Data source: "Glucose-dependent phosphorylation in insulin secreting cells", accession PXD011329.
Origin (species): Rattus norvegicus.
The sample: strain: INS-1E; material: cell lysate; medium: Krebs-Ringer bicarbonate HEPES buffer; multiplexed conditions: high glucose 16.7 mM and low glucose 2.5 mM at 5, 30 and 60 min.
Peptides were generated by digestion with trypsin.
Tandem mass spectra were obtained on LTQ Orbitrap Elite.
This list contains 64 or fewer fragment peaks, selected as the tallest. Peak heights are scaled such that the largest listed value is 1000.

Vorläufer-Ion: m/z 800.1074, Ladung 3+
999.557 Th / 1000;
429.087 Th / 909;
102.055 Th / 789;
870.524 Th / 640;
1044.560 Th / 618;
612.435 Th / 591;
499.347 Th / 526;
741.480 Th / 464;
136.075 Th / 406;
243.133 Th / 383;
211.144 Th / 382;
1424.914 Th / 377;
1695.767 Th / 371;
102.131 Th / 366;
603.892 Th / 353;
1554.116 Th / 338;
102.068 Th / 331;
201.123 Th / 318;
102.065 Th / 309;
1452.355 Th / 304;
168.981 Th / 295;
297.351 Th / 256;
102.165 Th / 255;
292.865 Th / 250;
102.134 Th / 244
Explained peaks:
* 102.055 = imm(E)
* 499.347 = b3
* 612.435 = b4
* 741.480 = b5
* 870.524 = b6
* 999.557 = b7
* 1044.560 = y9
Assignment: (+229.16)-VAVLEEELELSNQEALNLR, probability 90%
PTMs: a TMT 6/10/11-plex tag on the N-terminus | Matched intensity: 42% | Bond coverage: 6 of 18 | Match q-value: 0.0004